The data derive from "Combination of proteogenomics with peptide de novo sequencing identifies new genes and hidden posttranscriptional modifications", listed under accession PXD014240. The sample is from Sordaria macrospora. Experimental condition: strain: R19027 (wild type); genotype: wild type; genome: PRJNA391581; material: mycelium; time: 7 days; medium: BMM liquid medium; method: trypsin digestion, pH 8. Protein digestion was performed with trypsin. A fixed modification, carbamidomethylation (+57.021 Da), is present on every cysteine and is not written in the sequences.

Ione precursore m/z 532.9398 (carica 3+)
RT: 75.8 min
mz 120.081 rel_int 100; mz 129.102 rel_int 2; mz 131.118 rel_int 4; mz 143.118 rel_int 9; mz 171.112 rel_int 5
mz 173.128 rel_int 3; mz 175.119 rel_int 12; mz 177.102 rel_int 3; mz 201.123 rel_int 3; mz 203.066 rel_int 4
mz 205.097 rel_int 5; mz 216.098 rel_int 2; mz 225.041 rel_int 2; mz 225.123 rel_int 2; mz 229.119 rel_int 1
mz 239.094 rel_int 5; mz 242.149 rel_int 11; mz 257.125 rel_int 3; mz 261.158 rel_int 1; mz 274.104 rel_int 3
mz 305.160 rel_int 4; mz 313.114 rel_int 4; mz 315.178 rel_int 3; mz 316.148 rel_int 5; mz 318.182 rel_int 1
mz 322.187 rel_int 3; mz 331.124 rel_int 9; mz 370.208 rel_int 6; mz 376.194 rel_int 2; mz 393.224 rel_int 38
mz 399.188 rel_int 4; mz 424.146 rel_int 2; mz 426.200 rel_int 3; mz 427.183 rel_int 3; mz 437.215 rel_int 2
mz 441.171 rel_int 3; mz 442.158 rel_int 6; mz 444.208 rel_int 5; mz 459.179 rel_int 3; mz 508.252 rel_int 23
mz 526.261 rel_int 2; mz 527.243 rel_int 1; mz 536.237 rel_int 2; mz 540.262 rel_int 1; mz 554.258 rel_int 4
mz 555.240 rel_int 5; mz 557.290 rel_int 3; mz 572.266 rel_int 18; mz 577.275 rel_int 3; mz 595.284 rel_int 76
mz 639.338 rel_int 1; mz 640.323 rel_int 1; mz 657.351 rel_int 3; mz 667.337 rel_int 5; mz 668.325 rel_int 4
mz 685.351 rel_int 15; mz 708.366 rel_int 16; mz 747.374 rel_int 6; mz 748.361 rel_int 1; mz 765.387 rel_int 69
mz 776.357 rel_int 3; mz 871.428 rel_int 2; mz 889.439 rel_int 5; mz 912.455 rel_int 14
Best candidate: LQQSDIFGLSDAFR, confident, 99%
Precursor error: +2.0 ppm; Intensity explained: 91%; Cleavages seen: 11 of 13; Cleavage: one end was not made by the enzyme; Residues whose order the peaks leave open: L1-Q2, S4-D5
Fragment annotation:
mz 120.081 rel_int 100 id imm F; mz 129.102 rel_int 2 id ?; mz 131.118 rel_int 4 id ?; mz 143.118 rel_int 9 id internal GL-CO; mz 171.112 rel_int 5 id internal GL
mz 173.128 rel_int 3 id internal LS-CO; mz 175.119 rel_int 12 id y_1; mz 177.102 rel_int 3 id internal FG-CO; mz 201.123 rel_int 3 id internal LS; mz 203.066 rel_int 4 id internal SD
mz 205.097 rel_int 5 id internal FG; mz 216.098 rel_int 2 id internal QS; mz 225.041 rel_int 2 id ?; mz 225.123 rel_int 2 id b_2-NH3; mz 229.119 rel_int 1 id internal DI
mz 239.094 rel_int 5 id ?; mz 242.149 rel_int 11 id b_2; mz 257.125 rel_int 3 id internal QQ; mz 261.158 rel_int 1 id internal IF; mz 274.104 rel_int 3 id internal SDA
mz 305.160 rel_int 4 id y_2-NH3; mz 313.114 rel_int 4 id internal QSD-H2O; mz 315.178 rel_int 3 id ?; mz 316.148 rel_int 5 id internal SDI; mz 318.182 rel_int 1 id internal IFG
mz 322.187 rel_int 3 id y_2; mz 331.124 rel_int 9 id internal QSD; mz 370.208 rel_int 6 id b_3; mz 376.194 rel_int 2 id y_3-NH3; mz 393.224 rel_int 38 id y_3
mz 399.188 rel_int 4 id ?; mz 424.146 rel_int 2 id ?; mz 426.200 rel_int 3 id ?; mz 427.183 rel_int 3 id ?; mz 437.215 rel_int 2 id ?
mz 441.171 rel_int 3 id ?; mz 442.158 rel_int 6 id ?; mz 444.208 rel_int 5 id internal QSDI; mz 459.179 rel_int 3 id internal QQSD; mz 508.252 rel_int 23 id y_4
mz 526.261 rel_int 2 id ?; mz 527.243 rel_int 1 id ?; mz 536.237 rel_int 2 id ?; mz 540.262 rel_int 1 id ?; mz 554.258 rel_int 4 id b_5-H2O
mz 555.240 rel_int 5 id b_5-NH3; mz 557.290 rel_int 3 id ?; mz 572.266 rel_int 18 id b_5; mz 577.275 rel_int 3 id y_5-H2O; mz 595.284 rel_int 76 id y_5
mz 639.338 rel_int 1 id ?; mz 640.323 rel_int 1 id ?; mz 657.351 rel_int 3 id a_6; mz 667.337 rel_int 5 id b_6-H2O; mz 668.325 rel_int 4 id b_6-NH3
mz 685.351 rel_int 15 id b_6; mz 708.366 rel_int 16 id y_6; mz 747.374 rel_int 6 id y_7-H2O; mz 748.361 rel_int 1 id y_7-NH3; mz 765.387 rel_int 69 id y_7
mz 776.357 rel_int 3 id ?; mz 871.428 rel_int 2 id b_8-H2O; mz 889.439 rel_int 5 id b_8; mz 912.455 rel_int 14 id y_8